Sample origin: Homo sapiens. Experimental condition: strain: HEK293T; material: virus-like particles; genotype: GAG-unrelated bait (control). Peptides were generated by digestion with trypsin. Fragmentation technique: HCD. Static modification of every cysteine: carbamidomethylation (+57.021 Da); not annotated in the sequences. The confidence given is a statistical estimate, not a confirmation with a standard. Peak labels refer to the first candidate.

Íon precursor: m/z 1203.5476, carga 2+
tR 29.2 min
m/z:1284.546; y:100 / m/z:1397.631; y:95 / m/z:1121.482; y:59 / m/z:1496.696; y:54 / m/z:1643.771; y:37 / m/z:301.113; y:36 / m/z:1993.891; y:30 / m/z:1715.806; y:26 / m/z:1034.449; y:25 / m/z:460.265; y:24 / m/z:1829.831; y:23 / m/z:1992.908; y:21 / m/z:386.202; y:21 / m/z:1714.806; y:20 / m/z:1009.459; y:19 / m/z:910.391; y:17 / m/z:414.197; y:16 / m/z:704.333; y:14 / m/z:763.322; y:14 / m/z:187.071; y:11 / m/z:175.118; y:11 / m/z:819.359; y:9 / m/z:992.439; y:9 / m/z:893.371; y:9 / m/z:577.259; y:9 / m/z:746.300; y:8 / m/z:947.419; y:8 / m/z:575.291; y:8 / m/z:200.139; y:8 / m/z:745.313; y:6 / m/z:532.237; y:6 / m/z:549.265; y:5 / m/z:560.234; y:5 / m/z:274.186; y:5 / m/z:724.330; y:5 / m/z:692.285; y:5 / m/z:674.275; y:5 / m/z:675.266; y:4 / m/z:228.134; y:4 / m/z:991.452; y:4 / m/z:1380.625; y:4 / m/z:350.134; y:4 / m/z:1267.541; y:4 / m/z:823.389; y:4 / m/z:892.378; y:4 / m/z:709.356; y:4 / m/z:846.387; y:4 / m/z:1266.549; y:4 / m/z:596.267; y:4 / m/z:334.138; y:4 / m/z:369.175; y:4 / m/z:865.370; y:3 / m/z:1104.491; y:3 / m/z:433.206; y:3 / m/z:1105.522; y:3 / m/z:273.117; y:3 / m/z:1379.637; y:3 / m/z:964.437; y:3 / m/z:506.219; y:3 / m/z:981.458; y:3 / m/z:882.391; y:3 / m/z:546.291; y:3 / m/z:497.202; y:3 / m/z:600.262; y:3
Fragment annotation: 175.118 y(1) +R; 274.186 y(2) +V; 460.265 y(3) +W; 575.291 y(4) +D; 704.333 y(5) +E; 819.359 y(6) +D; 947.419 y(7) +Q; 1034.449 y(8) +S; 1121.482 y(9) +S; 1284.546 y(10) +Y; 1397.631 y(11) +I; 1496.696 y(12) +V; 1643.771 y(13) +F; 1714.806 y(14) +A; 1829.831 y(15) +D; 1992.908 y(16) +Y; 187.071 b(2) +GE; 301.113 b(3) +N; 414.197 b(4) +I; 577.259 b(5) +Y; 692.285 b(6) +D; 763.322 b(7) +A; 910.391 b(8) +F; 1009.459 b(9) +V; 560.234 b(5)-NH3; 674.275 b(6)-H2O; 675.266 b(6)-NH3; 745.313 b(7)-H2O; 746.300 b(7)-NH3; 892.378 b(8)-H2O; 893.371 b(8)-NH3; 991.452 b(9)-H2O; 992.439 b(9)-NH3; 1105.522 b(10)-NH3; 273.117 a(3); 386.202 a(4); 549.265 a(5); 882.391 a(8); 981.458 a(9); 200.139 internal-NI-CO; 228.134 internal-NI; 334.138 internal-DAF; 350.134 internal-YDA; 433.206 internal-DAFV; 497.202 internal-YDAF; 506.219 internal-NIYD; 1715.806 y(14) 13C
Ranking:
* GENIYDAFVIYSSQDEDWVR	firm, 99%
Elemental formula: C108H152N26O37
Precursor mass error: -0.2 ppm
Matched intensity: 90%
Cleavages seen: 18 of 19
Protein: Toll-like receptor 4 (TLR4, O00206)
Taxon: Homo sapiens